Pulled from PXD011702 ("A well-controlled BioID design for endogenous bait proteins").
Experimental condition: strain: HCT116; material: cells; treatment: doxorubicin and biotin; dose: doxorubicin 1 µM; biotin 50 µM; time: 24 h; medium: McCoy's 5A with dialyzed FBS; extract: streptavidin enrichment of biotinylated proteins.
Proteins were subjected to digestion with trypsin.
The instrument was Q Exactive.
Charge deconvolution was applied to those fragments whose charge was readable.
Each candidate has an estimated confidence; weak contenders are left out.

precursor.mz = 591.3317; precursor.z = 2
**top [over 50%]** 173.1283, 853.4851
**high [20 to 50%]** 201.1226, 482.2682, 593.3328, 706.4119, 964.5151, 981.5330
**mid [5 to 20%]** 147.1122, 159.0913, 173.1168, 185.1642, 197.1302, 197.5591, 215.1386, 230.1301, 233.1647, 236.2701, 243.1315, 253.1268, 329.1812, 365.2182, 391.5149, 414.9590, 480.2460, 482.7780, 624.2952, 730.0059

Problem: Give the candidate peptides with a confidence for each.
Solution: SLQFIIDAFK
Confidence: firm, 99%
Could also be: nothing close

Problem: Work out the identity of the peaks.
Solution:
* 147.1122 = y(1)
* 173.1283 = a(2)
* 201.1226 = b(2)
* 329.1812 = b(3)
* 365.2182 = y(3)
* 480.2460 = y(4)
* 482.2682 = y(8)-H2O(2+)
* 593.3328 = y(5)
* 706.4119 = y(6)
* 853.4851 = y(7)
* 964.5151 = y(8)-NH3
* 981.5330 = y(8)

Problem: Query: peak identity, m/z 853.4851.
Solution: m/z: 853.4851 | Ion: y(7) | Description: the last 7 residues (FIIDAFK), charge 1+

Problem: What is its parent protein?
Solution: Pumilio homolog 1 (PUM1, Q14671), residues 985 to 994 (shared; other genes: 1).

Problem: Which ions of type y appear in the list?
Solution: y1, y3, y4, y5, y6, y7 and y8.